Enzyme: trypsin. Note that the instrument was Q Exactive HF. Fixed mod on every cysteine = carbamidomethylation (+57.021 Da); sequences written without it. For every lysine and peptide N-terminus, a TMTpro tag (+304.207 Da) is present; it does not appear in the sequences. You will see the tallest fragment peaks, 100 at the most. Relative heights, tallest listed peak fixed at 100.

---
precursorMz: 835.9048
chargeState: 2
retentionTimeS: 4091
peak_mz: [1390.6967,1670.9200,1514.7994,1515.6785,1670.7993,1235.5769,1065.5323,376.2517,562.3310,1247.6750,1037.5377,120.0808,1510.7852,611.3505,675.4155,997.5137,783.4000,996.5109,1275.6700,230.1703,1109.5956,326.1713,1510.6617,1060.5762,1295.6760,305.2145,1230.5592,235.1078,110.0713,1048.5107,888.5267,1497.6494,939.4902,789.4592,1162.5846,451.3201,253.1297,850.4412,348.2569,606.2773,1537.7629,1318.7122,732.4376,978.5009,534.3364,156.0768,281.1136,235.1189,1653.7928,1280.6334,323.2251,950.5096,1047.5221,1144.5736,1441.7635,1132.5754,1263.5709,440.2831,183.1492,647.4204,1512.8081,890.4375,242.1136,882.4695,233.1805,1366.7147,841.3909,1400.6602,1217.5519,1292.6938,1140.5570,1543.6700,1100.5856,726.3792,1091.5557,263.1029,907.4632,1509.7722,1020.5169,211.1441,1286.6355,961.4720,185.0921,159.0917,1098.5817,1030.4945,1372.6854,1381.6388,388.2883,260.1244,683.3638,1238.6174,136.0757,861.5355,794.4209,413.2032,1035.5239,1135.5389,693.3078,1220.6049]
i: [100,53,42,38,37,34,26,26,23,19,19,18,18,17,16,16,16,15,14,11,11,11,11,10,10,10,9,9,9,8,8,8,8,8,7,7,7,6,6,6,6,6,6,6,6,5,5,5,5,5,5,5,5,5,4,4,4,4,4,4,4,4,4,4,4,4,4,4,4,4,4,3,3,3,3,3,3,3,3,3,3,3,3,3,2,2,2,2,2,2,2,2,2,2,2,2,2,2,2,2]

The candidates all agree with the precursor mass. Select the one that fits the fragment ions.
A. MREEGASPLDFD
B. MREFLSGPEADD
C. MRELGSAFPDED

Candidate A.

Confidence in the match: very high
Ions assigned: 281.1136 [y2]; 606.2773 [y5]; 693.3078 [y6]; 850.4412 [b4]; 907.4632 [b5]; 978.5009 [b6]; 1065.5323 [b7]; 1162.5846 [b8]; 1275.6700 [b9]; 1390.6967 [b10]; 1537.7629 [b11]; 263.1029 [y2-18]; 1217.5519 [y11-18]; 890.4375 [b5-17]; 961.4720 [b6-17]; 1047.5221 [b7-18]; 1048.5107 [b7-17]; 1144.5736 [b8-18]; 1372.6854 [b10-18]; 950.5096 [a6]; 1037.5377 [a7]; 1247.6750 [a9]; 1509.7722 [a11]; 1670.7993 [precursor]; 326.1713 [int(PLD)]; 413.2032 [int(SPLD)]; 120.0808 [imm. F]; 305.2145 [tag ion]